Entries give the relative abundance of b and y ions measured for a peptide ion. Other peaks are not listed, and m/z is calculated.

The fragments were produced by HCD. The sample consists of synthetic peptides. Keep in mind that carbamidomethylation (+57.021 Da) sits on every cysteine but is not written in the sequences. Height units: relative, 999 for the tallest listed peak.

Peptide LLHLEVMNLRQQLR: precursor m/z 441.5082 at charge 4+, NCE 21
175.119 7 y1
227.175 5 b2
288.203 5 y2
303.684 84 b5++
309.854 6 y7+++
350.714 49 y5++
353.218 47 b6++
353.534 84 y8+++
364.234 76 b3
386.557 33 y9+++
407.256 156 y6++
418.739 21 b7++
464.278 999 y7++
467.266 18 y11+++
475.760 6 b8++
477.318 18 b4
512.952 176 y12+++
529.798 736 y8++
530.305 365 b13+++
544.320 6 y4
550.647 793 y13+++
579.332 229 y9++
606.361 335 b5
643.854 77 y10++
700.396 144 y11++
705.429 310 b6
836.470 18 b7
950.513 8 b8

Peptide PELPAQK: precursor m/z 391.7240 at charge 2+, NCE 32
147.113 269 y1
227.103 621 b2
275.171 140 y2
340.187 253 b3
346.208 52 y3
437.239 55 b4
443.261 999 y4
508.277 90 b5
556.345 309 y5
685.388 233 y6

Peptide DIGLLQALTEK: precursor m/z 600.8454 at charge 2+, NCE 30
147.113 114 y1
229.118 416 b2
276.155 36 y2
286.140 681 b3
377.203 178 y3
399.224 292 b4
401.737 67 y7++
458.279 21 y8++
486.790 43 y9++
490.287 93 y4
512.308 76 b5
561.324 215 y5
640.366 20 b6
689.383 394 y6
711.404 47 b7
802.467 747 y7
824.488 31 b8
915.551 88 y8
972.572 999 y9

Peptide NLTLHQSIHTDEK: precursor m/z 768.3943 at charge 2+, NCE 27
147.113 249 y1
228.134 361 b2
276.155 409 y2
492.230 235 y4
547.765 299 y9++
579.325 235 b5
604.307 189 y10++
629.289 373 y5
654.831 704 y11++
695.341 331 b12++
829.405 374 y7
957.464 393 y8
1094.522 999 y9
1207.607 249 y10
1260.633 369 b11
1308.654 337 y11

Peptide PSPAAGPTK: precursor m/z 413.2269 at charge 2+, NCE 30
147.113 75 y1
185.092 387 b2
248.160 13 y2
282.145 6 b3
321.184 759 y7++
345.213 93 y3
353.182 17 b4
364.701 52 y8++
402.235 156 y4
424.219 10 b5
473.272 233 y5
481.241 20 b6
544.309 194 y6
641.362 999 y7
679.341 3 b8
728.394 307 y8

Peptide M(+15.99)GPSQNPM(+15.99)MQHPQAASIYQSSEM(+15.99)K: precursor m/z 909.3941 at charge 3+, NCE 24
147.113 57 y1
205.064 101 b2
294.148 65 y2
389.149 82 b4
517.208 69 b5
631.250 222 b6
636.252 68 b11++
728.343 187 y13++
796.872 61 y14++
860.902 54 y15++
919.903 38 b17++
926.422 86 y16++
999.940 35 y17++
1001.434 40 b18++
1001.461 40 y8
1048.466 999 y18++
1105.487 504 y19++
1169.517 99 y20++
1213.033 49 y21++
1217.017 43 b22++
1230.567 71 y11
1261.559 154 y22++
1271.497 80 b11
1290.070 50 y23++
1455.678 79 y13

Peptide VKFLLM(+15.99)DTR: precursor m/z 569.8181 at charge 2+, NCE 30
175.119 38 y1
228.171 290 b2
276.167 570 y2
326.160 4 y5++
375.239 136 b3
382.702 3 y6++
391.194 32 y3
456.236 21 y7++
520.284 319 y8++
538.229 111 y4
601.407 30 b5
651.313 237 y5
764.397 384 y6
863.470 125 b7
911.466 999 y7
1039.560 21 y8

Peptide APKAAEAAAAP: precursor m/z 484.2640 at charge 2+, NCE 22
116.071 862 y1
169.097 5 b2
187.108 237 y2
258.145 12 y3
297.192 13 b3
320.177 10 b7++
355.695 140 b8++
368.229 7 b4
391.214 704 b9++
400.219 7 y5
426.732 405 b10++
439.266 19 b5
568.309 32 b6
639.346 61 b7
710.383 148 b8
781.420 436 b9
852.457 999 b10

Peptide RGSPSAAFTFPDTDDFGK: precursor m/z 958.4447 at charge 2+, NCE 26
147.113 123 y1
204.134 328 y2
301.162 41 b3
351.203 543 y3
466.230 305 y4
485.247 34 b5
556.284 74 b6
581.257 75 y5
627.321 127 b7
682.304 478 y6
774.389 207 b8
783.347 27 b15++
797.331 20 y7
875.437 281 b9
885.392 27 b17++
894.384 841 y8
1022.505 999 b10
1041.452 214 y9
1119.558 21 b11
1142.500 127 y10
1234.585 455 b12
1289.568 53 y11
1335.633 51 b13
1360.606 34 y12
1431.643 22 y13
1450.660 215 b14
1565.687 425 b15
1615.728 25 y15
1702.760 17 y16
1712.755 181 b16
1769.777 100 b17